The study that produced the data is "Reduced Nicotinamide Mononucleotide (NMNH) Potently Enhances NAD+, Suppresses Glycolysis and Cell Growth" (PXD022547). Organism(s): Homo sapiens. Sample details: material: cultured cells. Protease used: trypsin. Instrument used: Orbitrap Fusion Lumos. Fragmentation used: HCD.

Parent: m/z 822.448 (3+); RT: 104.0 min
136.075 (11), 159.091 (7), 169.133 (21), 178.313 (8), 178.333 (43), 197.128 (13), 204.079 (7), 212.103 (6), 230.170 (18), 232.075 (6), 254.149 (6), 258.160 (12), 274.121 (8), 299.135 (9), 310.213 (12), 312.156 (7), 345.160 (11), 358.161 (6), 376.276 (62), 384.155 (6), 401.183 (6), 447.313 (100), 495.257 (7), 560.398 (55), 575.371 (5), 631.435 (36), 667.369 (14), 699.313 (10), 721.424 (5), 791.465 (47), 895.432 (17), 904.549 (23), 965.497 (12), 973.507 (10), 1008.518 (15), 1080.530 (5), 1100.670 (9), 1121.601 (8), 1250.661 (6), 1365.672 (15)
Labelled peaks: 376.28 y1 +K(+229.16) | 447.31 y2 +A | 560.40 y3 +L | 631.44 y4 +A | 791.47 y5 +C(+57.02) | 904.55 y6 +L | 1100.67 y8 +PV | 401.18 b3 +WVD | 699.31 b6 +PNS | 895.43 b8 +PV | 1008.52 b9 +L | 1121.60 b10 +L | 1365.67 b12 +ED | 258.16 a2 | 169.13 int(PV-CO) | 197.13 int(PV) | 204.08 int(C(+57.02)A-CO) | 212.10 int(PN) | 232.08 int(C(+57.02)A) | 274.12 int(LC(+57.02)) | 299.14 int(PNS) | 310.21 int(PVL) | 312.16 int(VDP) | 345.16 int(LC(+57.02)A) | 358.16 int(LED) | 495.26 int(PNSPV) | 667.37 int(PVLLED) | 159.09 immonium W | 230.17 whole tag
Proposed sequence: WVDPNSPVLLEDPVLC(+57.02)ALAK(+229.16)
Assignment confidence: very strong, 99%
Mods: carbamidomethylation on C16 and a TMT 6/10/11-plex tag on K20
Molecular formula: C110[13C]4H182N25[15N]O32S
Matched intensity: 83%
Bond coverage: 12 of 19
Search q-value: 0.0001
Neutral mass: 2464.322 Da